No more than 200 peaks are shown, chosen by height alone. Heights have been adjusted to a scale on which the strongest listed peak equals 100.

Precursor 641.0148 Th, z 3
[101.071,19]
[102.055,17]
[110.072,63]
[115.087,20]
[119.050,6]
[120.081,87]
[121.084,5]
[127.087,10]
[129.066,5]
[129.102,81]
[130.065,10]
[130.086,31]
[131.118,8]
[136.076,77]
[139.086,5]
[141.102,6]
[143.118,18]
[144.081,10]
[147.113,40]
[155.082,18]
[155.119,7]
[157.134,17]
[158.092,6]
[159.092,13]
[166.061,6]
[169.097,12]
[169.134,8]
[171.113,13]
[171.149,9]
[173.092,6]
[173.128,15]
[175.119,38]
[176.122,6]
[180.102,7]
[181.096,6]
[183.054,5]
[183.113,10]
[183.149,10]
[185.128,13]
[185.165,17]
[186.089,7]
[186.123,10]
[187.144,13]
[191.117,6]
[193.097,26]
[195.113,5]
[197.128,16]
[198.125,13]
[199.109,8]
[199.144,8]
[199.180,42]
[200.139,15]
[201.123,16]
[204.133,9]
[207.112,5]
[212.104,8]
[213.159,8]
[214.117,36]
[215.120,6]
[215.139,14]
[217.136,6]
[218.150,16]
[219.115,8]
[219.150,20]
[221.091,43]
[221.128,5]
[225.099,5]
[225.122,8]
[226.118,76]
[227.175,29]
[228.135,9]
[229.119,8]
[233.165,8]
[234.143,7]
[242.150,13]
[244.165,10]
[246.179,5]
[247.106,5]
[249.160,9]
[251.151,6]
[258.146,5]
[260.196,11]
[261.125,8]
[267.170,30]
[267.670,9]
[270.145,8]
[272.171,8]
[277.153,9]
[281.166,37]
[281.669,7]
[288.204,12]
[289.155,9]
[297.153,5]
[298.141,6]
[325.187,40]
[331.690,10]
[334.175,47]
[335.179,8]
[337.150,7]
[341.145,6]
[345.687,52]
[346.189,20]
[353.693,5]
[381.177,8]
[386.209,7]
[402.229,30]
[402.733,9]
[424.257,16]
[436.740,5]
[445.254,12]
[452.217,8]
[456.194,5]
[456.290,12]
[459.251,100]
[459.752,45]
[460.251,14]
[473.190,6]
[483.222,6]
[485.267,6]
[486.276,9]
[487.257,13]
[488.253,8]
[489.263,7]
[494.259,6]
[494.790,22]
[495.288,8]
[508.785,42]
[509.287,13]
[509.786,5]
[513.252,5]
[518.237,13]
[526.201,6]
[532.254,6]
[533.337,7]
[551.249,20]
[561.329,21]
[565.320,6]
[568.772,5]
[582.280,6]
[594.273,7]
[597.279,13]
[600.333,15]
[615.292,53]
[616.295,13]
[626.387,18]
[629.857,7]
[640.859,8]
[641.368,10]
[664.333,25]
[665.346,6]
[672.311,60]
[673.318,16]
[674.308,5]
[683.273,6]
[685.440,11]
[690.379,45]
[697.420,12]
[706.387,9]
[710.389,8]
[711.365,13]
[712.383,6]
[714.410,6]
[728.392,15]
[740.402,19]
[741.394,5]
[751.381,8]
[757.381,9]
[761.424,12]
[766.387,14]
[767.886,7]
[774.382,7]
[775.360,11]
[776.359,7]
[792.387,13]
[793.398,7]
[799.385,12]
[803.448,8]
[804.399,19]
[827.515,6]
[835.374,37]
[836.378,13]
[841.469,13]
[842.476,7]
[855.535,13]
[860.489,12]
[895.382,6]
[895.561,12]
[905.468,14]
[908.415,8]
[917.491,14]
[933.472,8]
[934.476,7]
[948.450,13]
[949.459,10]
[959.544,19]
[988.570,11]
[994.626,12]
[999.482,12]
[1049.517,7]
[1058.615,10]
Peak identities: 147.113 [y1+], 218.150 [y2+], 551.249 [y5+], 664.333 [y6+], 792.387 [y7+], 905.468 [y8+], 561.329 [b5+], 281.166 [b5++], 345.687 [b6++], 803.448 [b7+], 402.229 [b7++], 917.491 [b8+], 459.251 [b8++], 508.785 [b9++], 714.410 [b13++], 129.102 [y1-H2O+], 130.086 [y1-NH3+], 200.139 [y2-H2O+], 201.123 [y2-NH3+], 600.333 [y6-CH4SO+], 728.392 [y7-CH4SO+], 774.382 [y7-H2O+], 775.360 [y7-NH3+], 494.259 [y9-NH3++], 101.071 [imm(Q)], 102.055 [imm(E)], 110.072 [imm(H)], 281.669 [b5++ 13C], 346.189 [b6++ 13C], 402.733 [b7++ 13C], 459.752 [b8++ 13C], 460.251 [b8++ 13C2], 509.287 [b9++ 13C], 509.786 [b9++ 13C2], 776.359 [y7-NH3+ 13C]
Sequence: GRPLHELNVLQLGM[+15.9949]EAK, secure
Modifications: oxidation on M14
Calculated monoisotopic mass: 1920.0251 Da
Bond coverage: 11 of 16
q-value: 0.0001
Protein match: Intermembrane lipid transfer protein VPS13C (VPS13C, Q709C8)
Location: 1446-1462
Taxon: Homo sapiens
Measured neutral mass: 1920.023 Da

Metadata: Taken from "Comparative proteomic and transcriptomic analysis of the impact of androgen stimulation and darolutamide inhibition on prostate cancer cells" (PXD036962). Organism of origin: Homo sapiens. Protease: trypsin. MS/MS on Q Exactive Plus, fragmentation by HCD.